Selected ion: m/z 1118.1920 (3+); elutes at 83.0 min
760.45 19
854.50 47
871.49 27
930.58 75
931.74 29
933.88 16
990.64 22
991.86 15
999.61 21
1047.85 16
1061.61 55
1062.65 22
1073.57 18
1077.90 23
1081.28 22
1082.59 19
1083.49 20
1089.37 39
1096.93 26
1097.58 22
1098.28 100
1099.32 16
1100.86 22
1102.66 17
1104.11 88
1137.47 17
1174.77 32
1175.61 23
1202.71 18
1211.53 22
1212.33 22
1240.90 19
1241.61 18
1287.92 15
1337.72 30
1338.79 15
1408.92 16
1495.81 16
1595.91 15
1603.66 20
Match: QREEQAEPDGTEDADK[+58.0055]SAYLMGLNSADLLK, doubtful
Precursor neutral mass: 3351.554 Da
Identified fragments:
760.45 19 y7
854.50 47 b7-NH3
871.49 27 b7
930.58 75 y9
931.74 29 y9 isotope
933.88 16 unknown
990.64 22 unknown
991.86 15 unknown
999.61 21 b18-H2O++
1047.85 16 unknown
1061.61 55 y10
1062.65 22 y10 isotope
1073.57 18 unknown
1077.90 23 unknown
1081.28 22 unknown
1082.59 19 unknown
1083.49 20 b9
1089.37 39 unknown
1096.93 26 unknown
1097.58 22 unknown
1098.28 100 y20-H2O++
1099.32 16 unknown
1100.86 22 unknown
1102.66 17 unknown
1104.11 88 unknown
1137.47 17 unknown
1174.77 32 y11
1175.61 23 y11 isotope
1202.71 18 unknown
1211.53 22 unknown
1212.33 22 unknown
1240.90 19 b22++
1241.61 18 b11 or y23++
1287.92 15 unknown
1337.72 30 y12
1338.79 15 y12 isotope
1408.92 16 y13
1495.81 16 y14
1595.91 15 unknown
1603.66 20 b29++ or y29-H2O++

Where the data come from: Biological source: Mus musculus. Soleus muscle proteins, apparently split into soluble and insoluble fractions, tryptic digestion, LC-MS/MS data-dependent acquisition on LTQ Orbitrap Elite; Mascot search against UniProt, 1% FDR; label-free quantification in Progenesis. The sample was digested using trypsin. Acquisition details: instrument LTQ Orbitrap Elite, fragmentation CID. Fragment m/z values are accurate only to about 0.5.